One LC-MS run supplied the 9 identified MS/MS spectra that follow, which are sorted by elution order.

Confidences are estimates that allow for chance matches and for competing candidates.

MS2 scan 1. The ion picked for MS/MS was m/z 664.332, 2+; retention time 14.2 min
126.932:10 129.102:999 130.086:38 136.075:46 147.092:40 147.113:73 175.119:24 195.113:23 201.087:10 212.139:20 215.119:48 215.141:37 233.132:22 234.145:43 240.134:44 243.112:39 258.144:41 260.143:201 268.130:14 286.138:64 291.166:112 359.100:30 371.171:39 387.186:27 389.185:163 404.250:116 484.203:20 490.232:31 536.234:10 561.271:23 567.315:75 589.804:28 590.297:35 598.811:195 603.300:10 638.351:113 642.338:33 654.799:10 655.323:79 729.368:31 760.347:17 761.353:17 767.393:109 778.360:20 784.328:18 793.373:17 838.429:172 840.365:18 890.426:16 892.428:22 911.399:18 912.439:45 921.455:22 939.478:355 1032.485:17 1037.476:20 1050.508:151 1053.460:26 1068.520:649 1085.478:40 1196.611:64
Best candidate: MKETAEAYLGSK
P(correct): 0.99
Fragment assignments:
m/z 129.10: y1-H2O
m/z 1068.52: y10
m/z 939.48: y9
m/z 260.14: b2
m/z 598.81: y11^2+
m/z 838.43: y8
m/z 389.19: b3
m/z 1050.51: y10-H2O
m/z 404.25: y4
m/z 638.35: y6
m/z 291.17: y3
m/z 767.39: y7
m/z 655.32: precursor-H2O^2+
m/z 567.32: y5
m/z 147.11: y1
m/z 1196.61: y11
m/z 136.08: imm(Y)
m/z 240.13: KE-H2O internal
m/z 234.15: y2
m/z 258.14: KE internal
m/z 371.17: b3-H2O
m/z 130.09: y1-NH3
m/z 590.30: y11-NH3^2+
m/z 490.23: b4
m/z 589.80: y11-H2O^2+
m/z 561.27: b5
m/z 761.35: b7
m/z 201.09: AE internal

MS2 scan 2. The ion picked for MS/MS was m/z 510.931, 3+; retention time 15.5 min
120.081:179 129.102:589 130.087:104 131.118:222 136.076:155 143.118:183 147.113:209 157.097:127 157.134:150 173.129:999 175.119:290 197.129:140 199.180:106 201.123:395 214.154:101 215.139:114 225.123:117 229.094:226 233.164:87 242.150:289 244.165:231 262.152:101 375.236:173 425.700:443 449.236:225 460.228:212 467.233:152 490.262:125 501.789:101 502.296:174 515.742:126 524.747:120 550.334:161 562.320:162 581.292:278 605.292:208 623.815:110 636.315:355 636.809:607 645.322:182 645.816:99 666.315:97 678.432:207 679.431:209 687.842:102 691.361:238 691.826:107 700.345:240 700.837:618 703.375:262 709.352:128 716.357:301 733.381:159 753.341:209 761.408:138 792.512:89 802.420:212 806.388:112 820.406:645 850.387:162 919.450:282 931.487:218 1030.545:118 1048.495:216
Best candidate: VGGASEVEVGEVKDR
P(correct): 0.90
Fragment assignments:
m/z 129.10: a2
m/z 716.36: y14^2+
m/z 175.12: y1
m/z 703.38: y6
m/z 931.49: y8
m/z 157.10: b2
m/z 1030.55: y9
m/z 623.82: y11^2+
m/z 687.84: y13^2+

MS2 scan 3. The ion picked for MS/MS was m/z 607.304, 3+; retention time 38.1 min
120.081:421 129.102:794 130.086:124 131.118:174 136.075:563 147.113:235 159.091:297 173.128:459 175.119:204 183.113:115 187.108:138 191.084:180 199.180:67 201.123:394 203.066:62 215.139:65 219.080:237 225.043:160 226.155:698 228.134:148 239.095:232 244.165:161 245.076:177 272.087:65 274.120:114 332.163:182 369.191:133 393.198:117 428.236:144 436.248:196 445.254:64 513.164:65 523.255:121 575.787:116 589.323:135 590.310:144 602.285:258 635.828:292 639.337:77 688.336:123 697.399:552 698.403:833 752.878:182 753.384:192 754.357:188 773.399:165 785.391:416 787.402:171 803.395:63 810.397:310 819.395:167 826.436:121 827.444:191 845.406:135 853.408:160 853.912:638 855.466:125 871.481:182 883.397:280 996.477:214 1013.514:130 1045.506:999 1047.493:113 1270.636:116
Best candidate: LSDSFPKPYPNEQAAR
P(correct): 0.99
Fragment assignments:
m/z 1045.51: y9
m/z 853.91: y15^2+
m/z 136.08: imm(Y)
m/z 173.13: a2
m/z 120.08: imm(F)
m/z 785.39: y7
m/z 201.12: b2
m/z 810.40: y14^2+
m/z 635.83: y11^2+
m/z 175.12: y1
m/z 753.38: y13^2+ 13C
m/z 332.16: SFP internal
m/z 752.88: y13^2+
m/z 845.41: y15-NH3^2+
m/z 688.34: y6
m/z 523.26: y9^2+
m/z 393.20: y7^2+
m/z 1270.64: y11
m/z 183.11: b2-H2O
m/z 445.25: y4

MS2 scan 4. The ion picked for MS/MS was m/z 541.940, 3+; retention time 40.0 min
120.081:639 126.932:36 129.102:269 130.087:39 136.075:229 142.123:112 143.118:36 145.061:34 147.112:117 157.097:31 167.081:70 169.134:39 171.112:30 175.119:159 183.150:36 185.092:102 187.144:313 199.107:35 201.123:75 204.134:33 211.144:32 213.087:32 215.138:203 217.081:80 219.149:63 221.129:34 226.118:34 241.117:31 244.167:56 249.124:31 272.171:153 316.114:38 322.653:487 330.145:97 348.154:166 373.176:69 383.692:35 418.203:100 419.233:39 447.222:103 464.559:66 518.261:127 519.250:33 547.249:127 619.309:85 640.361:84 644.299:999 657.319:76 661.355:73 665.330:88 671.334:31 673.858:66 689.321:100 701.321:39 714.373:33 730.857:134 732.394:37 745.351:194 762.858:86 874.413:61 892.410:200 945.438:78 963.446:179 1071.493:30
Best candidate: ITPSYVAFTPENER
P(correct): 0.99
Fragment assignments:
m/z 644.30: y5
m/z 120.08: imm(F)
m/z 322.65: y5^2+
m/z 187.14: a2
m/z 136.08: imm(Y)
m/z 215.14: b2
m/z 892.41: y7
m/z 745.35: y6
m/z 963.45: y8
m/z 348.15: PSY internal
m/z 175.12: y1
m/z 518.26: PSYVA internal
m/z 547.25: y4
m/z 447.22: PSYV internal
m/z 185.09: PS internal
m/z 418.20: y3
m/z 330.15: PSY-H2O internal
m/z 665.33: PSYVAF internal
m/z 945.44: y8-H2O
m/z 661.36: b6
m/z 167.08: PS-H2O internal
m/z 373.18: y6^2+
m/z 874.41: y7-H2O
m/z 732.39: b7
m/z 143.12: VA-CO internal
m/z 199.11: TP internal
m/z 221.13: FT-CO internal
m/z 249.12: FT internal
m/z 157.10: PS-CO internal
m/z 171.11: VA internal

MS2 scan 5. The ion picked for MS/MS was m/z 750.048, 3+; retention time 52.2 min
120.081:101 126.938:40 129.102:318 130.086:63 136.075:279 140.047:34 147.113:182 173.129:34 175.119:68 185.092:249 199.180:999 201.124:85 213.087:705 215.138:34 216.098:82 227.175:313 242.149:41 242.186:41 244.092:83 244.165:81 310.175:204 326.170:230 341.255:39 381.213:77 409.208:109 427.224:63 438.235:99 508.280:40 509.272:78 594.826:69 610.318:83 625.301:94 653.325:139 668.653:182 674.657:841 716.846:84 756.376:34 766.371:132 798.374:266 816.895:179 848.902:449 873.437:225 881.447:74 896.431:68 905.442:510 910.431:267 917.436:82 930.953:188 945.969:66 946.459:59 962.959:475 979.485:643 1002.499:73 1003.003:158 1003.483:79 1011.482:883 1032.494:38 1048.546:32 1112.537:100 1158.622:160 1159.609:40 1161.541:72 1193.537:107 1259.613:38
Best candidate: LIPDLTVM(ox)RPADGNETAGAYK
P(correct): 0.99
Fragment assignments:
m/z 199.18: a2
m/z 1011.48: y19^2+
m/z 674.66: y19^3+
m/z 213.09: PD internal
m/z 979.49: y19-CH4SO^2+
m/z 905.44: y17^2+
m/z 962.96: y18^2+
m/z 848.90: y16^2+
m/z 129.10: y1-H2O
m/z 227.18: b2
m/z 136.08: imm(Y)
m/z 910.43: y9
m/z 798.37: y15^2+
m/z 185.09: PD-CO internal
m/z 326.17: IPD internal
m/z 310.18: y2
m/z 930.95: y18-CH4SO^2+
m/z 147.11: y1
m/z 1193.54: y12
m/z 438.24: y4
m/z 201.12: TV internal
m/z 610.32: y6
m/z 244.09: NE internal
m/z 216.10: NE-CO internal
m/z 509.27: y5
m/z 381.21: y3
m/z 896.43: y17-H2O^2+
m/z 130.09: y1-NH3
m/z 215.14: LT internal
m/z 173.13: TV-CO internal

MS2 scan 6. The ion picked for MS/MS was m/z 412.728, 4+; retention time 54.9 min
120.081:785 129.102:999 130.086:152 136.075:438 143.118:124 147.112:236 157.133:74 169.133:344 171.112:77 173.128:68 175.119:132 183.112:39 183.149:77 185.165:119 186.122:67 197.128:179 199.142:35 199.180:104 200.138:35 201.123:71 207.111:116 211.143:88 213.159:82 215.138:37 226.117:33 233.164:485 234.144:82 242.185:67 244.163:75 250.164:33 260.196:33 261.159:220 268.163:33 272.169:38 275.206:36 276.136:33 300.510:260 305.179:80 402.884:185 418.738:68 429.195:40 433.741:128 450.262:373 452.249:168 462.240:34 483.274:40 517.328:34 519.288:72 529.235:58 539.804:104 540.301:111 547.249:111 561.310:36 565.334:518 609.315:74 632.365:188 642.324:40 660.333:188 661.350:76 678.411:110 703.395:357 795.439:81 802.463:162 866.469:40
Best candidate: EGKYSLAPVADELKK
P(correct): 0.99
Fragment assignments:
m/z 129.10: y1-H2O
m/z 136.08: imm(Y)
m/z 450.26: y8^2+
m/z 703.40: y6
m/z 300.51: y8^3+
m/z 147.11: y1
m/z 632.37: y5
m/z 660.33: b6-H2O
m/z 802.46: y7
m/z 130.09: y1-NH3
m/z 547.25: b5-H2O
m/z 429.20: ADEL internal
m/z 275.21: y2
m/z 517.33: y4
m/z 250.16: y4-H2O^2+
m/z 268.16: APV internal

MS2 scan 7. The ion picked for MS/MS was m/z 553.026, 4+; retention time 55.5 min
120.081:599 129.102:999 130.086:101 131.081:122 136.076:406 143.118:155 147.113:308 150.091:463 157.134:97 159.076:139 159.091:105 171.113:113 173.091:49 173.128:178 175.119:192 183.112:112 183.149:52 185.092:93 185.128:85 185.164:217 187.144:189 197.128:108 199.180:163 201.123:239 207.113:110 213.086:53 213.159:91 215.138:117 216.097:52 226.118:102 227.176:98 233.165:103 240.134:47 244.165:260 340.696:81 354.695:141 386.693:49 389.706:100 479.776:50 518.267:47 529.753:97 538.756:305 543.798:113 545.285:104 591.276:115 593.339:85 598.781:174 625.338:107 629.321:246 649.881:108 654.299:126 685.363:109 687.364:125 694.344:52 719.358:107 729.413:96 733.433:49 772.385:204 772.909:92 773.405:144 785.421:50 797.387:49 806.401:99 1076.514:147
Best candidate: IIHNFM(ox)IQGGDFTKGDGTGGK
P(correct): 0.90
Fragment assignments:
m/z 129.10: y1-H2O
m/z 120.08: imm(F)
m/z 147.11: y1
m/z 772.39: b6
m/z 598.78: y13^2+
m/z 199.18: a2
m/z 654.30: y14-NH3^2+
m/z 131.08: y3^2+
m/z 591.28: y7
m/z 719.36: y8
m/z 625.34: b5
m/z 130.09: y1-NH3
m/z 227.18: b2
m/z 216.10: GTG internal
m/z 173.09: y4-NH3^2+
m/z 386.69: b6^2+

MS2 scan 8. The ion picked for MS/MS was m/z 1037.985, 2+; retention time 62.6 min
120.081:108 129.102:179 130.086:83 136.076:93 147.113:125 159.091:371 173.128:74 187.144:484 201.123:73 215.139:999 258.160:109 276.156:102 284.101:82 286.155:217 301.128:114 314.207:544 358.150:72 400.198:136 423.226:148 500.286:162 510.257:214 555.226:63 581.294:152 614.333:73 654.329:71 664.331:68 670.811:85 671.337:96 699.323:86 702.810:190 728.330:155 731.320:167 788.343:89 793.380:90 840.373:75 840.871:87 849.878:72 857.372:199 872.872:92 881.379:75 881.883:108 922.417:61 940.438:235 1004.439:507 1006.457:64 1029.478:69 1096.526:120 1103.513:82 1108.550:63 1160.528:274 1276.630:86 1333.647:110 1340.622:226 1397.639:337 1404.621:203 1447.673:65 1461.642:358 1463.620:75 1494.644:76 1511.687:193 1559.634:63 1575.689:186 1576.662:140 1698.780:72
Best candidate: TIVWNGPM(ox)GVFEM(ox)ASFEK
P(correct): 0.99
Fragment assignments:
m/z 215.14: b2
m/z 314.21: b3
m/z 1004.44: y8
m/z 187.14: a2
m/z 159.09: imm(W)
m/z 1461.64: y13
m/z 1397.64: y13-CH4SO
m/z 1160.53: y10
m/z 940.44: y8-CH4SO
m/z 1340.62: y12-CH4SO
m/z 286.16: VW internal
m/z 510.26: y4
m/z 1404.62: y12
m/z 857.37: y7
m/z 1511.69: y14-CH4SO
m/z 702.81: y12^2+
m/z 1575.69: y14
m/z 129.10: y1-H2O
m/z 731.32: y13^2+
m/z 500.29: b4
m/z 728.33: y6
m/z 581.29: y5
m/z 423.23: y3
m/z 400.20: VWN internal
m/z 147.11: y1
m/z 1096.53: y10-CH4SO
m/z 301.13: WN internal
m/z 258.16: VW-CO internal
m/z 881.88: y15^2+ 13C
m/z 120.08: imm(F)
m/z 276.16: y2
m/z 872.87: y15-NH3^2+
m/z 788.34: y14^2+
m/z 699.32: y13-CH4SO^2+
m/z 670.81: y12-CH4SO^2+
m/z 130.09: y1-NH3
m/z 1103.51: y9
m/z 881.38: y15^2+
m/z 614.33: b5
m/z 358.15: WNG internal
m/z 654.33: b6-NH3
m/z 1029.48: precursor-NH3^2+
m/z 664.33: y6-CH4SO
m/z 922.42: y16-NH3^2+

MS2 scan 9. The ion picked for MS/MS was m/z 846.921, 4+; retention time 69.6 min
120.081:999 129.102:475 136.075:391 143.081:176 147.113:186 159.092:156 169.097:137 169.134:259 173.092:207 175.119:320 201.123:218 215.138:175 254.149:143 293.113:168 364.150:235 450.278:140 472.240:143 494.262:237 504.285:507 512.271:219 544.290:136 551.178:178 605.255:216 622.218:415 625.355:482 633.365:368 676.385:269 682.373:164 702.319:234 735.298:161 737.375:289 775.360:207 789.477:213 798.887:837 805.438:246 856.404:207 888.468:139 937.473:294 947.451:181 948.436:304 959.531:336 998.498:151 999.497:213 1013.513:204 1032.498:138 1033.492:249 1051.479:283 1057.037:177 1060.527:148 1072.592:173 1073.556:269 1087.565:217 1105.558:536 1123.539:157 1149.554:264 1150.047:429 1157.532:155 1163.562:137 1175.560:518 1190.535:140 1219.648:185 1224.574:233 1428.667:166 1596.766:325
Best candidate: AAFDEAVKDLDPSGNESQYKESTLIM(ox)QLLR
P(correct): 0.90
Fragment assignments:
m/z 120.08: imm(F)
m/z 1105.56: y19^2+
m/z 1175.56: b11
m/z 504.29: y12^3+
m/z 136.08: imm(Y)
m/z 1596.77: b29-H2O^2+
m/z 175.12: y1
m/z 737.38: y19^3+
m/z 1073.56: y19-CH4SO^2+
m/z 676.39: y5
m/z 605.26: b6
m/z 789.48: y6
m/z 1013.51: y17^2+
m/z 1219.65: y10
m/z 947.45: b9
m/z 1057.04: y18^2+
m/z 143.08: b2
m/z 1428.67: b26^2+
m/z 1157.53: b11-H2O
m/z 1060.53: b10
m/z 472.24: KDLD internal
m/z 1032.50: y27^3+

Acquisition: Cleaved with trypsin. MS2 fragmentation method: HCD.